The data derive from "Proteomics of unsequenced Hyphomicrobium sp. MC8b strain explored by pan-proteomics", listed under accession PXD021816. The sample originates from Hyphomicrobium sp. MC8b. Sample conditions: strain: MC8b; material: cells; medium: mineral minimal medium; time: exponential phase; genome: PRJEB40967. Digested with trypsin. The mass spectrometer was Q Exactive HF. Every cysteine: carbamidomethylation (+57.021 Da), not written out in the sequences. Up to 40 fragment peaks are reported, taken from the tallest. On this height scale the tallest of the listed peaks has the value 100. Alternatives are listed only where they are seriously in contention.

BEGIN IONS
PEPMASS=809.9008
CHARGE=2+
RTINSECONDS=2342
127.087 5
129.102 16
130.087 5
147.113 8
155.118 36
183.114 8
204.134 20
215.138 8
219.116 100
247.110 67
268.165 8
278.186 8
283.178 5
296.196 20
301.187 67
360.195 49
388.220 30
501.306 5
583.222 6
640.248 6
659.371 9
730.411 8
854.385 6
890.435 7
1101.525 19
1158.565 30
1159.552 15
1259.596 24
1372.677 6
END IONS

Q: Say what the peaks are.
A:
- y1, 147.113
- y2, 204.134
- y3, 301.187
- y4, 388.220
- y5, 501.306
- y7, 659.371
- y8, 730.411
- y9, 890.435
- y11, 1101.525
- y12, 1158.565
- y13, 1259.596
- y14, 1372.677
- b2, 247.110
- b3, 360.195
- y1-H2O, 129.102
- y1-NH3, 130.087
- y3-H2O, 283.178
- b2-CH4SO, 183.114
- b3-CH4SO, 296.196
- a2, 219.116
- int(LT), 215.138

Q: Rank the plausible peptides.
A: M(ox)VLTGPNCAGTISPGK
Probability: 99%
Next best: nothing close